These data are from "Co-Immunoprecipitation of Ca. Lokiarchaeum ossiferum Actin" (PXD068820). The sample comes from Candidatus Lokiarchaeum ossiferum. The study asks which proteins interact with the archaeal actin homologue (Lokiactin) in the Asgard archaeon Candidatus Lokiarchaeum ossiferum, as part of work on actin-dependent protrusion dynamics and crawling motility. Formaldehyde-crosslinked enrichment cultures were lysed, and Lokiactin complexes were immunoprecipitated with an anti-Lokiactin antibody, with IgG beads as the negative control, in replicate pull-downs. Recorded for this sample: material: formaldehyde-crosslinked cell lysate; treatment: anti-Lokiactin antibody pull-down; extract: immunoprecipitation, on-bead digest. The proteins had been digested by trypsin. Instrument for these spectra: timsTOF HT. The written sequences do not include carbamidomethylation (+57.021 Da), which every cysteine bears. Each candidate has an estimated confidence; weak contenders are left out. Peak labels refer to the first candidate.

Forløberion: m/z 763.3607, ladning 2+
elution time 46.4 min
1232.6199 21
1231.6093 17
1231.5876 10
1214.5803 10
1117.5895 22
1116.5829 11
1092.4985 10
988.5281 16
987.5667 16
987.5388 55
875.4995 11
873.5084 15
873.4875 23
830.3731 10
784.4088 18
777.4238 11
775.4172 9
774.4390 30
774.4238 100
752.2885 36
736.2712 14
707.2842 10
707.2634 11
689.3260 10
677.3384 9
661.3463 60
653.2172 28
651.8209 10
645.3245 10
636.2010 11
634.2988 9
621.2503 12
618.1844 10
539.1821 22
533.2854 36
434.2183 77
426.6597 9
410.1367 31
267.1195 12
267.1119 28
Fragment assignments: {"434.2183": "y3+", "533.2854": "y4+", "661.3463": "y5+", "774.4238": "y6+", "873.4875": "y7+", "987.5388": "y8+", "1116.5829": "y9+", "1231.6093": "y10+", "410.1367": "b3+", "539.1821": "b4+", "653.2172": "b5+", "752.2885": "b6+", "1092.4985": "b9+", "1214.5803": "y10-NH3+", "689.3260": "y11-NH3++", "636.2010": "b5-NH3+", "267.1195": "a2+", "1232.6199": "y10+ iso1"}
Proposed peptide: MYDENVLQVMQR
Confidence in the match: high, 99%
Not ruled out: none found
Elemental formula: C64H104N18O21S2
Monoisotopic mass: 1524.7065 Da
Error: +0.2 ppm
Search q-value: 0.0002
From protein: Crotonobetainyl-CoA reductase (NEF87_000713, A0ABY6HLN8)
Observed mass: 1524.707 Da
Residues the ladder does not order: M1-Y2, M10-R12